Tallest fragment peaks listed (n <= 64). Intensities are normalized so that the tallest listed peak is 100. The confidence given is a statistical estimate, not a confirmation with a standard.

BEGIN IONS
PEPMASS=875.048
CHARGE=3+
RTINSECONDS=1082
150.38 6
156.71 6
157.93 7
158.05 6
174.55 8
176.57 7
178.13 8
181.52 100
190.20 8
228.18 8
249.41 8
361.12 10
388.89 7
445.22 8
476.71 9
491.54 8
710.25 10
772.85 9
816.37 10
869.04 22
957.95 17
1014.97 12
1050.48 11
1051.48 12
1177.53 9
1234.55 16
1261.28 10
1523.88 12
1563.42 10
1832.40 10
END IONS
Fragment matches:
y11 1177.53
y12 1234.55
y15 2+ 816.37
y19 2+ 1014.97
y20 2+ 1050.48
b3 361.12
b6 710.25
prec-H2O 3+ 869.04
Ranked matches:
1. AEC[Carbamidomethyl]YADGPKPYHGTGGSMNTEQPR [probable]
Calculated monoisotopic mass: 2622.1227 Da
Backbone bonds with an ion: 7 of 23
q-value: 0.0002
Residues the ladder does not order: A1-C3, G7-K9, P10-H12, T14-R24

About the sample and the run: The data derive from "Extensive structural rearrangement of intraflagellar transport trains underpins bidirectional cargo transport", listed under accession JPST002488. Organism: Chlamydomonas reinhardtii. Sample conditions: strain: CC-4422 (dhc1b-3, mt+); genotype: dhc1b-3 temperature-sensitive dynein-2 heavy chain mutant; material: cilia; treatment: 34 °C for 10 hours, in situ DSSO cross-linking; medium: Tris-acetate-phosphate (TAP); extract: DSSO cross-linked peptides, size exclusion chromatography fraction; fraction: SEC C4. Proteins were cut into peptides with trypsin. Instrument for these spectra: Orbitrap Eclipse.